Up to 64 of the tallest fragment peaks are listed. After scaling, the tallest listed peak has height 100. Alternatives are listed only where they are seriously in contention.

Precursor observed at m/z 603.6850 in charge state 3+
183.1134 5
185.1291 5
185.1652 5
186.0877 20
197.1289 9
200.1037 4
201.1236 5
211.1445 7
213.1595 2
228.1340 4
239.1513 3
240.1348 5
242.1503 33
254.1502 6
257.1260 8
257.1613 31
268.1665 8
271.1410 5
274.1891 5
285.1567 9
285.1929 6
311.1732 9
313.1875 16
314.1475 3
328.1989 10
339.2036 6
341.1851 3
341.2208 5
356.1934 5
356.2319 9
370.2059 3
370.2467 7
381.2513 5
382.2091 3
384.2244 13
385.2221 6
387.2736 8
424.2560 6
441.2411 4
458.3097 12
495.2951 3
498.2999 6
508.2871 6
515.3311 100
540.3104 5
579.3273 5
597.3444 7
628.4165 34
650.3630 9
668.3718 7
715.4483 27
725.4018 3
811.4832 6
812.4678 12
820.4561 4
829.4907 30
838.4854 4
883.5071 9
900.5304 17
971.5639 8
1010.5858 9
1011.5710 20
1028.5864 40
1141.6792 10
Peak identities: 274.1891 y2; 387.2736 y3; 458.3097 y4; 515.3311 y5; 628.4165 y6; 715.4483 y7; 829.4907 y8; 900.5304 y9; 971.5639 y10; 1028.5864 y11; 1141.6792 y12; 186.0877 b3; 285.1567 b4; 356.1934 b5; 668.3718 b9; 838.4854 b11; 257.1613 y2-NH3; 370.2467 y3-NH3; 498.2999 y5-NH3; 811.4832 y8-H2O; 883.5071 y9-NH3; 1010.5858 y11-H2O; 1011.5710 y11-NH3; 508.2871 b7-H2O; 579.3273 b8-H2O; 650.3630 b9-H2O; 328.1989 a5; 183.1134 internal SL-H2O; 185.1291 internal LA; 185.1652 internal IV-CO; 200.1037 internal GAA; 201.1236 internal SL; 213.1595 internal IV; 228.1340 internal AGV; 242.1503 internal AGL; 257.1260 internal AAN; 313.1875 internal AGLA; 314.1475 internal GAAN; 341.2208 internal VAGL
ID: GAGVAGLAAIGAANSLGAIVR
Est. probability: 0.99
Modifications: none | Theoretical neutral mass: 1808.0268 Da | Backbone bonds with an ion: 14 of 20 | Measured neutral mass: 1808.033 Da | Termini: one end was not made by the enzyme

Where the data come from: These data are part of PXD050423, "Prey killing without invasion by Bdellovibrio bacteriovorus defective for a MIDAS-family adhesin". Conditions of this sample: organism: Escherichia coli prey with Bdellovibrio bacteriovorus predator; strain: B. bacteriovorus HD100 Δbd0875 on E. coli S17-1; material: empty bdelloplasts enriched by Percoll gradient; genotype: predator deletion of bd0875 (MIDAS adhesin). The sample was digested using trypsin. Peptides were fragmented with HCD and the spectra were recorded on Q Exactive.